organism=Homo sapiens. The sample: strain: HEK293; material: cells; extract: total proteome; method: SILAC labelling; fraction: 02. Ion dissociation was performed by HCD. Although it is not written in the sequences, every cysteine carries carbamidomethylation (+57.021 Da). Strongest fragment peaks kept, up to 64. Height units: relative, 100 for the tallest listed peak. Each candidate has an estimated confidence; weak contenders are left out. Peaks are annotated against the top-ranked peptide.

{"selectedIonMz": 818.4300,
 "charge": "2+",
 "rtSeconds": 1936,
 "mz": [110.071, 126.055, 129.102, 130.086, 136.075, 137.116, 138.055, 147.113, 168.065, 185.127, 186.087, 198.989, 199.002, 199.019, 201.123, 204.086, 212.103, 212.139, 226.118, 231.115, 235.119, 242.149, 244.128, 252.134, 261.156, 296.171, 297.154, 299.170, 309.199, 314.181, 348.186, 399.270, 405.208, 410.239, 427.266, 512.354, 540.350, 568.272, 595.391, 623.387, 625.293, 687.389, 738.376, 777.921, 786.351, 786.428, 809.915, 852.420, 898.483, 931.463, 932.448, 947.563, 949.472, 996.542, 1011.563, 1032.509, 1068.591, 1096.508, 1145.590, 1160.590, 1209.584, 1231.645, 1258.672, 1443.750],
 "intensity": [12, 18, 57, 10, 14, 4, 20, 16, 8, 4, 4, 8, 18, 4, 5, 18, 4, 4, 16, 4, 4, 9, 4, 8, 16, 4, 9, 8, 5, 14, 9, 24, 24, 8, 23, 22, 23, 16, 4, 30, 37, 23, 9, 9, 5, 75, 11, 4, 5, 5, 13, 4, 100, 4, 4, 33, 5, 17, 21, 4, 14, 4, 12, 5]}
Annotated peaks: 129.102 -> y1-H2O, 130.086 -> y1-NH3, 136.075 -> Y immonium, 147.113 -> y1, 186.087 -> int GQ, 212.103 -> int PN, 242.149 -> int QI, 244.128 -> y2-NH3, 261.156 -> y2, 296.171 -> b3-H2O, 297.154 -> b3-NH3, 299.170 -> int GQI, 314.181 -> b3, 348.186 -> y3, 399.270 -> a4, 405.208 -> y4, 410.239 -> b4-NH3, 427.266 -> b4, 512.354 -> a5, 540.350 -> b5, 568.272 -> y5, 623.387 -> b6-CH4SO, 625.293 -> y6, 687.389 -> b6, 738.376 -> y7, 786.428 -> parent-CH4SO(2+), 809.915 -> parent-NH3(2+), 852.420 -> y8, 898.483 -> b8, 931.463 -> y9-H2O, 932.448 -> y9-NH3, 947.563 -> b9-CH4SO, 949.472 -> y9, 1011.563 -> b9, 1032.509 -> y10-CH4SO, 1068.591 -> b10, 1096.508 -> y10, 1145.590 -> y11-CH4SO, 1209.584 -> y11, 1231.645 -> b11, 1258.672 -> y12-CH4SO, 1443.750 -> y14-CH4SO
Interpretation: KGQILM[Oxidation]PNIGYGSNK [99%]
Modifications: oxidation on M6 | Monoisotopic mass: 1634.8450 Da | Mass error: +0.3 ppm | Explained intensity: 80% | Bonds covered: 12 of 14 | Protein: Large ribosomal subunit protein eL32 (RPL32, P62910)